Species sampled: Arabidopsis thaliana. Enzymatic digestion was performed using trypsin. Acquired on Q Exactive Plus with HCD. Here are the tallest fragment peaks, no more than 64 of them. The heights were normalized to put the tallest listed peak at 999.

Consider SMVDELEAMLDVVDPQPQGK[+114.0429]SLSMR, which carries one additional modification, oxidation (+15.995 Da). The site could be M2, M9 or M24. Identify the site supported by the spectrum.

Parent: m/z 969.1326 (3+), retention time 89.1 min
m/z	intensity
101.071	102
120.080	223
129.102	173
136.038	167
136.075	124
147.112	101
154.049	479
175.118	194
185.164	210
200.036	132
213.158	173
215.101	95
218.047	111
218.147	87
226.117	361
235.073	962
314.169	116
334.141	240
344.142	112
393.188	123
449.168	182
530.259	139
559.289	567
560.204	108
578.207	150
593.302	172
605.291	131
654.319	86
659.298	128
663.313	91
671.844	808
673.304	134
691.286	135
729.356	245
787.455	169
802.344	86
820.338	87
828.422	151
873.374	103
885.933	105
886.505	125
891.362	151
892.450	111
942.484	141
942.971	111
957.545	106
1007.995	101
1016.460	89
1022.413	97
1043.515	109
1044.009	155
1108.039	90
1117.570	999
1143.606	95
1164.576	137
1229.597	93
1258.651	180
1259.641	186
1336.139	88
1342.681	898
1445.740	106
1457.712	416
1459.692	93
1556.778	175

site: M2 | peptide: SM[+15.9949]VDELEAMLDVVDPQPQGK[+114.0429]SLSMR. M2, not M9, is consistent with b2 at 235.073, b3 at 334.141 and b4 at 449.168. The ion evidence from b2 at 235.073, y9 at 1117.570 and y11 at 1342.681 matches a modified M2 and not a modification on M24.

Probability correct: 99%
Fragment assignments: 101.07 immonium Q; 175.12 y1; 215.10 internal-VD; 226.12 internal-PQ; 235.07 b2; 314.17 internal-LEA; 334.14 b3; 344.14 internal-VDE; 393.19 y3; 449.17 b4; 559.29 y9^2+; 560.20 b5-H2O; 578.21 b5; 593.30 y5; 671.84 y11^2+; 691.29 b6; 729.36 y12^2+; 820.34 b7; 828.42 y14^2+; 885.93 y15^2+; 891.36 b8; 892.45 y7; 942.48 y16^2+; 1008.00 y17^2+; 1022.41 b9; 1043.52 y18^2+; 1044.01 y18^2+ M+1; 1108.04 y19^2+; 1117.57 y9; 1164.58 y20^2+; 1336.14 y23^2+; 1342.68 y11; 1457.71 y12; 1556.78 y13